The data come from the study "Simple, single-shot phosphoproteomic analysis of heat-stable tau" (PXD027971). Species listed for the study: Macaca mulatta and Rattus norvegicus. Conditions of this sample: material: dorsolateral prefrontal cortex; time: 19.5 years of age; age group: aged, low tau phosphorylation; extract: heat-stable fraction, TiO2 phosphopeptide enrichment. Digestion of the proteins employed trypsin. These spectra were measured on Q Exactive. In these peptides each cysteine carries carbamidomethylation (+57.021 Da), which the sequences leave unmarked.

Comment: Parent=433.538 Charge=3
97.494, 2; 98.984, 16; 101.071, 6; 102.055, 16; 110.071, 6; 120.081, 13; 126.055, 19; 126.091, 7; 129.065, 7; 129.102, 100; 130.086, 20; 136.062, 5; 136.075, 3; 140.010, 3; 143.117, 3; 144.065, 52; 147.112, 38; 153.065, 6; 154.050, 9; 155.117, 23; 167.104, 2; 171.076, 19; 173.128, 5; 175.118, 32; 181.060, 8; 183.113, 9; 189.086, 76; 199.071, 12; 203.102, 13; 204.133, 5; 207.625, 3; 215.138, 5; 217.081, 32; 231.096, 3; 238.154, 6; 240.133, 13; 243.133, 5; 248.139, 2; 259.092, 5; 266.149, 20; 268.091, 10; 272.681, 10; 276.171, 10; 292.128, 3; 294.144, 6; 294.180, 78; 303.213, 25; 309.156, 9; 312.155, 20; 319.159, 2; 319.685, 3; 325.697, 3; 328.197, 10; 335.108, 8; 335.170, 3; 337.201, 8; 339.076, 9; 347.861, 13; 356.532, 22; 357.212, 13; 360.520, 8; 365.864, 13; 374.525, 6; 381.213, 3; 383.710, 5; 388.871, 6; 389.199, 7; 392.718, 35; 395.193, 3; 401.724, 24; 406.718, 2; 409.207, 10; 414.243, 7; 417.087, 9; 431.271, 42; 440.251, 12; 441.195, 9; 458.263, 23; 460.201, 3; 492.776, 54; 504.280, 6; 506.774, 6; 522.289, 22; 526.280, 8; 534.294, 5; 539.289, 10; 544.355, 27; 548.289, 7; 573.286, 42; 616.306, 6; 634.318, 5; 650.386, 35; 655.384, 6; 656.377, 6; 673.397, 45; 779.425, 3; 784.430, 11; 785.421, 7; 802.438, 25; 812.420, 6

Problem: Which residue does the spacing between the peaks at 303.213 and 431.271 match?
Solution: Observed 128.058, residue mass 128.059, matched to glutamine (Q).

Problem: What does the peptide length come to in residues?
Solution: 10 residues.

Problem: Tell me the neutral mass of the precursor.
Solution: 1297.592 Da, calculated as (m/z − 1.00728) × 3.

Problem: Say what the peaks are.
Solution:
101.071,imm(Q)
102.055,imm(E)
175.118,y1
189.086,a2
199.071,b2-H2O
207.625,y3-NH3²⁺
217.081,b2
272.681,y4²⁺
303.213,y2
328.197,y5-H2O²⁺
337.201,y5²⁺
392.718,y6-H2O²⁺
395.193,y9³⁺
401.724,y6²⁺
414.243,y3-NH3
431.271,y3
458.263,y7²⁺
492.776,y8-H3PO4²⁺
544.355,y4
655.384,y5-H2O
656.377,y5-NH3
673.397,y5
784.430,y6-H2O
802.438,y6

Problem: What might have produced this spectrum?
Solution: {"DTS[Phospho]LEELQKR": 0.98}